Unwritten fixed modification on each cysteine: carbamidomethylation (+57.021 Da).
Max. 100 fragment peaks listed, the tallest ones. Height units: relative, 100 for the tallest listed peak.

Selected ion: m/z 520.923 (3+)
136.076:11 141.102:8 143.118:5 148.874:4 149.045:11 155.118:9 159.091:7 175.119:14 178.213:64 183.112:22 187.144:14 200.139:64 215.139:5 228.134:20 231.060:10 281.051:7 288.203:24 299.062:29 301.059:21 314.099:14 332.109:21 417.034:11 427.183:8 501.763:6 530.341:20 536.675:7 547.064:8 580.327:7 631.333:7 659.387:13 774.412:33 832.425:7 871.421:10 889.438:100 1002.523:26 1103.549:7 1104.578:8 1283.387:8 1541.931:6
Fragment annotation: 889.438 = y6, 200.139 = a2, 774.412 = y5, 1002.523 = y7, 288.203 = y2, 332.109 = int(DDT), 228.134 = b2, 530.341 = y3, 314.099 = int(DDT-H2O), 175.119 = y1, 187.144 = int(TI-CO), 659.387 = y4, 231.060 = int(DD), 871.421 = y6-H2O, 501.763 = y7²⁺, 215.139 = int(TI)
Sequence: NLDDTIDDEK(+114.04)LR (prob. 99%)
Molecular formula: C63H105N19O27 | Calculated monoisotopic mass: 1559.7427 Da | Share of listed intensity explained: 58% | Backbone bonds with an ion: 8 of 11 | Order not fixed by the main ion series: N1-L2, D3-T5

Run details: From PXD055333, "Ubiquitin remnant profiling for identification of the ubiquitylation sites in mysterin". Species of origin: Homo sapiens. The sample: strain: HEK293T; material: cells; genotype: mysterin RZ finger mutant (H4509A) overexpression; extract: K-ε-GG ubiquitin remnant peptide enrichment. Proteins were subjected to digestion with trypsin. The measurements used Orbitrap Fusion Lumos as the mass spectrometer and HCD for fragmentation.